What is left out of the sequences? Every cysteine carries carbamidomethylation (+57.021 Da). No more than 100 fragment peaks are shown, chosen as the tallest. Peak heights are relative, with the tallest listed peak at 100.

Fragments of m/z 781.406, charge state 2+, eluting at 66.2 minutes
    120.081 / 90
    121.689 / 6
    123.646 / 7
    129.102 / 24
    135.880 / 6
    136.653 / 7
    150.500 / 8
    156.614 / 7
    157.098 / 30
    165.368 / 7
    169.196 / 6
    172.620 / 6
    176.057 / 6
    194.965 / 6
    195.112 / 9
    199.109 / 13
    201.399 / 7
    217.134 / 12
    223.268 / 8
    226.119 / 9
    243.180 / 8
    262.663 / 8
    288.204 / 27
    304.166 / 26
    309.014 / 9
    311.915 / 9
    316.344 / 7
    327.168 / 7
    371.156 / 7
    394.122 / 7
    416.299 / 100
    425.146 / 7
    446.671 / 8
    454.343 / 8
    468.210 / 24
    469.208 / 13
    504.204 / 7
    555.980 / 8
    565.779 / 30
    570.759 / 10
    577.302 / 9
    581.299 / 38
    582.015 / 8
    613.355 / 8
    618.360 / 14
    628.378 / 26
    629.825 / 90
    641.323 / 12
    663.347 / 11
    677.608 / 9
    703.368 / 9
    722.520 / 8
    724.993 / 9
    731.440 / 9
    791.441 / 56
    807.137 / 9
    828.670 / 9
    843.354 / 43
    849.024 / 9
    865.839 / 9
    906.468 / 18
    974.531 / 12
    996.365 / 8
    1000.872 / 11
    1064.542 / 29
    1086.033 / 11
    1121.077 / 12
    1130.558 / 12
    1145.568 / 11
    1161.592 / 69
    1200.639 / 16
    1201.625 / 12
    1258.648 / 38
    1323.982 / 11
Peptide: [+43.0058]-LFPPSADYPDLRK - near certain
Mods: carbamylation on the N-terminus | Source protein: Creatine kinase S-type, mitochondrial (CKMT2, P17540) | Measured neutral mass: 1560.797 Da
Identified fragments:
| m/z | ion |
|---|---|
| 120.081 | immonium F |
| 129.102 | a1 |
| 157.098 | b1 |
| 195.112 | int. PP |
| 304.166 | b2 |
| 371.156 | int. PSAD |
| 416.299 | y3 |
| 468.210 | int. PPSAD |
| 581.299 | y10++ |
| 628.378 | y5 |
| 629.825 | y11++ |
| 791.441 | y6 |
| 906.468 | y7 |
| 1064.542 | y9 |
| 1161.592 | y10 |
| 1258.648 | y11 |

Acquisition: Sample: Homo sapiens. Sample details: clinical group: histologically normal; time: adult; material: heart; extract: basic reversed-phase peptide fractionation; method: basic reversed-phase fractionation, LTQ Orbitrap Elite; fraction: 20. enzyme=trypsin. Fragmentation was done with HCD.